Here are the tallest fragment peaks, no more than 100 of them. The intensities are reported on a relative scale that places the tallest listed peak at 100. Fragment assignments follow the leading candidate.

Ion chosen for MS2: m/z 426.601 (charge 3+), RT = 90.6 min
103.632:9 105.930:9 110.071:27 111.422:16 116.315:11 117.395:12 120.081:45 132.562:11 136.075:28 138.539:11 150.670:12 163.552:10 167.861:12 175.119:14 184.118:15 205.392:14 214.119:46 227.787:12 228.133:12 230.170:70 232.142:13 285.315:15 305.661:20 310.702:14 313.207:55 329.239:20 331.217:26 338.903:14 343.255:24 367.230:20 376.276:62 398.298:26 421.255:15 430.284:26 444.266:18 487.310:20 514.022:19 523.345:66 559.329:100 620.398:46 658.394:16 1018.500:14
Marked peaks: [(376.28, "y1 +K(tmt)"), (523.35, "y2 +F"), (620.40, "y3 +P"), (310.70, "y3(2+)"), (331.22, "b1 +(tmt)-T"), (430.28, "b2 +V"), (559.33, "b3 +E"), (658.39, "b4 +V"), (120.08, "immonium F"), (230.17, "cleaved tag")]
Candidate: (tmt)-TVEVPFK(tmt)
Est. probability: 98%
Modified residues: a TMT 6/10/11-plex tag on the N-terminus and a TMT 6/10/11-plex tag on K7 | Molecular formula: C55[13C]8H102N10[15N]2O15 | Calculated monoisotopic mass: 1276.7797 Da | Matched intensity: 45% | Protein: GMP reductase (GMPR2, A0ABI8A1I7) | Position in protein: 264-270 | Taxon: Felis catus

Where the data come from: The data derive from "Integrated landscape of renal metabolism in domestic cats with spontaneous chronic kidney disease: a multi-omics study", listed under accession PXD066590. Organism of origin: Felis catus. Protease: trypsin. Data were collected on Orbitrap Fusion Lumos.